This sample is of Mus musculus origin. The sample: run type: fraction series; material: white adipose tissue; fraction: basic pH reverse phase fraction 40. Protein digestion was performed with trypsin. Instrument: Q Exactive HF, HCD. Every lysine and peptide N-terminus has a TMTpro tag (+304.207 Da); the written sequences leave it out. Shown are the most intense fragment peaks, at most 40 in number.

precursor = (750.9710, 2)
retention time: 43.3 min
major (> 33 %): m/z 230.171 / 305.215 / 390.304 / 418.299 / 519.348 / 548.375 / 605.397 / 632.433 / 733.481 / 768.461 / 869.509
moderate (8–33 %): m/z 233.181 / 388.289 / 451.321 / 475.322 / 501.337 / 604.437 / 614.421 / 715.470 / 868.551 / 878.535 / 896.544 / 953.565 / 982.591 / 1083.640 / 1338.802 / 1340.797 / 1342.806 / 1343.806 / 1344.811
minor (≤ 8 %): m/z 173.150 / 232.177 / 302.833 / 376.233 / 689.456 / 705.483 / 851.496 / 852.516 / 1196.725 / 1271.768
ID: LTITYGPK
Assignment confidence: 99%
Other candidates: none found
Chemical formula: C58[13C]14H119N11[15N]4O18
Calculated mass: 1499.9209 Da
Precursor error: +4.4 ppm
Cleavages seen: 7 of 7
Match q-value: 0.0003
From protein: Fatty acid-binding protein, liver (Fabp1, P12710)
Species: Mus musculus
Measured neutral mass: 1499.927 Da
Order not fixed by the main ion series: none
Labelled peaks:
451.321 → y1+
548.375 → y2+
605.397 → y3+
768.461 → y4+
869.509 → y5+
982.591 → y6+
1083.640 → y7+
418.299 → b1+
519.348 → b2+
632.433 → b3+
733.481 → b4+
896.544 → b5+
953.565 → b6+
851.496 → y5-H2O+
501.337 → b2-H2O+
614.421 → b3-H2O+
715.470 → b4-H2O+
878.535 → b5-H2O+
390.304 → a1+
604.437 → a3+
705.483 → a4+
868.551 → a5+
305.215 → cleaved tag